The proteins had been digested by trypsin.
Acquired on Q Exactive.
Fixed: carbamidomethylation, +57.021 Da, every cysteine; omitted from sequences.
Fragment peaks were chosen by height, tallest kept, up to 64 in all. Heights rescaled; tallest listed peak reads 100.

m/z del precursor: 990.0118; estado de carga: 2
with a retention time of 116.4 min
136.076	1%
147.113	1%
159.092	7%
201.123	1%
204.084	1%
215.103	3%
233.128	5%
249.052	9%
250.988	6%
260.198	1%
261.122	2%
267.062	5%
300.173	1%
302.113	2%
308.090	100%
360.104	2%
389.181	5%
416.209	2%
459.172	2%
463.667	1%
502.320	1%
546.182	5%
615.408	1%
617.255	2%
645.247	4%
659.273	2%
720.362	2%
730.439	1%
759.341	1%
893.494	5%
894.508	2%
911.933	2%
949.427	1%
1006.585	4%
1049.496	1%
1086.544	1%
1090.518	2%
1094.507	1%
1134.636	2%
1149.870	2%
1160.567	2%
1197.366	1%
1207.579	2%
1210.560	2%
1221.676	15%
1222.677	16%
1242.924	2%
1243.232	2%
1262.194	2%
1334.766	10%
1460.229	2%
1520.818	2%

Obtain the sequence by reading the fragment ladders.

Precursor m/z 990.0118, charge 2+, neutral mass 1978.009 Da.

y series from the C-terminal end, starting value H2O + H+ (19.018):
y1 147.113: +128.095 = K
y2 260.198: +113.085 = L/I
y4 502.320: +242.122 = a mass that would fit E + L/I, or K + N
y5 615.408: +113.088 = L/I
y6 730.439: +115.031 = D
y7 893.494: +163.055 = Y
y8 1006.585: +113.091 = L/I
y9 1134.636: +128.051 = Q
y10 1221.676: +87.040 = S
y11 1334.766: +113.090 = L/I
From: last y ion; to: whole peptide (MH+); difference: 644.25 = a gap, not read here

Start at 1.007 (a proton) and follow the b series from the N-terminus:
b2 215.103: +214.096 = a mass that would fit D + V
b4 459.172: +244.069 = a mass that would fit D + E, or M(+15.99) + P
b5 645.247: +186.075 = W

These steps get as far as (214.096 Da)(244.069 Da)WLSQLYDL(242.122 Da)LK, leaving the gaps open. Read L as L or I.

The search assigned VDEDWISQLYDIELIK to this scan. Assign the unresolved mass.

214.096 = VD (calculated 214.095)
244.069 = ED (calculated 244.070)
242.122 = EL (calculated 242.127)
The peptide's calculated mass is 1977.994 Da.

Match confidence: 90%
Peak labels: {"y1": 147.113, "y2": 260.198, "y4": 502.320, "y5": 615.408, "y6": 730.439, "y7": 893.494, "y8": 1006.585, "y9": 1134.636, "y10": 1221.676, "y11": 1334.766, "y12": 1520.818, "b2": 215.103, "b4": 459.172, "b5": 645.247, "a5": 617.255, "int DED": 360.104, "int DEDW": 546.182, "imm(Y)": 136.076, "imm(W)": 159.092, "y10 iso1": 1222.677}